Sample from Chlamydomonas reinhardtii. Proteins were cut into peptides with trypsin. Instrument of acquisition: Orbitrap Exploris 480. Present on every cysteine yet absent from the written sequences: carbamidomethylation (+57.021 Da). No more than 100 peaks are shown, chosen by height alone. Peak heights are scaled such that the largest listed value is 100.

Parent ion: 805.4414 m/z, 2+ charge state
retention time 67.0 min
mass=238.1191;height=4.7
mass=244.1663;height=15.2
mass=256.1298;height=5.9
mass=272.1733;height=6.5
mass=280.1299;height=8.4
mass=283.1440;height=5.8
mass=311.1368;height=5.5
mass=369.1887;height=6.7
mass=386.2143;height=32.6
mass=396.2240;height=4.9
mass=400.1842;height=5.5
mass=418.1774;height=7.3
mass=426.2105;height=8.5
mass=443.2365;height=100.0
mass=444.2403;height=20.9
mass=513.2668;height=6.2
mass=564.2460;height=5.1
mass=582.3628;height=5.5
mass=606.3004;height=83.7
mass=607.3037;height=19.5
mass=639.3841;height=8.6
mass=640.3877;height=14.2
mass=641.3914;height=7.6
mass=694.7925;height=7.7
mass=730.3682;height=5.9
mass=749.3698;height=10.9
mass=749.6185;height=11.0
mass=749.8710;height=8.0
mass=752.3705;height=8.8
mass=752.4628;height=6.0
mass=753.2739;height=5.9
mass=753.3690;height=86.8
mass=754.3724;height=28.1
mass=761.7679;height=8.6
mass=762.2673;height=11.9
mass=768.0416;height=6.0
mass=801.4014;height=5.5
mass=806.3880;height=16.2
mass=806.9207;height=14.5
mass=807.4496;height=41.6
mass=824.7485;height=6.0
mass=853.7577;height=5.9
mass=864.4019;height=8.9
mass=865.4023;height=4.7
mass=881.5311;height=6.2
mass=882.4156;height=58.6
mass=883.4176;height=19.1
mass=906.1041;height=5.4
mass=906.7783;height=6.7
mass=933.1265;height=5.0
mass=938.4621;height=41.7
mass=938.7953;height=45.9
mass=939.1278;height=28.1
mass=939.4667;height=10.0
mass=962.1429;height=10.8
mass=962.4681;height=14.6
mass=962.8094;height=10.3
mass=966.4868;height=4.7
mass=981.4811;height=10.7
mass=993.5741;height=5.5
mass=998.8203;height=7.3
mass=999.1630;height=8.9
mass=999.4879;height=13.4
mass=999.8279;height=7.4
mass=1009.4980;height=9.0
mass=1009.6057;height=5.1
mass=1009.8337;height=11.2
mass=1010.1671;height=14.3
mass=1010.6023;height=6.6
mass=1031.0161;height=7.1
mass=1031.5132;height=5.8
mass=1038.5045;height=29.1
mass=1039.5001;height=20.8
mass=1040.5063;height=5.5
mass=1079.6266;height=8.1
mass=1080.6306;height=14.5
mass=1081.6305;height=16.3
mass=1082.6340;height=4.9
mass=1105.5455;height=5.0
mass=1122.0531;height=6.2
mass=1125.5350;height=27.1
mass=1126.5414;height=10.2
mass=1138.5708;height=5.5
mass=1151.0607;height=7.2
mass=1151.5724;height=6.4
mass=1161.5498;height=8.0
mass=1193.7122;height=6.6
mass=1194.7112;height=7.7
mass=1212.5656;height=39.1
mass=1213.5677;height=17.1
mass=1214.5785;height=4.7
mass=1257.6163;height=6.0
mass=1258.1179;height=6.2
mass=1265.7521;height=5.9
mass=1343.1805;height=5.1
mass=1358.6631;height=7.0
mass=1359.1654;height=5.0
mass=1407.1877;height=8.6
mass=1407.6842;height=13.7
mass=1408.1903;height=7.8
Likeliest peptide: MSQALAQQLGPQLPK
Assignment confidence: 0.90
PTMs: none | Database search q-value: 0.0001 | Protein: Uncharacterized protein (CHLRE_04g221250v5, A0A2K3DU99) | Position in protein: 106-120 | Precursor neutral mass: 1608.868 Da
Peak assignments: y2 at 244.17, b4 at 418.18, y5 at 582.36, y6 at 639.38, y7 at 752.46, y10 at 1079.63